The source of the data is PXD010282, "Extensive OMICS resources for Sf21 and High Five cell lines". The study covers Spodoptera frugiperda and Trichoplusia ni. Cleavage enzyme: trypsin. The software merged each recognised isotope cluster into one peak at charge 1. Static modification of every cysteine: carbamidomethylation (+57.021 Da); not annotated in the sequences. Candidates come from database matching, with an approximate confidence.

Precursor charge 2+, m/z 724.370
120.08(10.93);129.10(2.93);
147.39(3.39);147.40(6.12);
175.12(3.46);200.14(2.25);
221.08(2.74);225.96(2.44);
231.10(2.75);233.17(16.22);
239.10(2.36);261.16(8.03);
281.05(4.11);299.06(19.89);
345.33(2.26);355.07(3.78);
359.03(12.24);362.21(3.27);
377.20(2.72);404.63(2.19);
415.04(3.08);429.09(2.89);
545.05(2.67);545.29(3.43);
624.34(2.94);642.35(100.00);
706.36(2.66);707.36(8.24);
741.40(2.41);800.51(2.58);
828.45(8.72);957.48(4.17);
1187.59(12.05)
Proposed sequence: FLTEESVPPATEK
Confidence: 99%
PTMs: none
Chemical formula: C65H102N14O23
Calculated mass: 1446.7242 Da
Share of listed intensity explained: 67%
Bond coverage: 8 of 12
Neutral mass: 1446.725 Da
Order not fixed by the main ion series: F1-L2, P9-A10, T11-K13
Explained peaks:
  120.08 immonium F
  129.10 y1-18
  231.10 TE internal
  233.17 a2
  261.16 b2
  362.21 b3
  377.20 y3
  545.29 y5
  624.34 y6-18
  642.35 y6
  741.40 y7
  828.45 y8
  957.48 y9
  1187.59 y11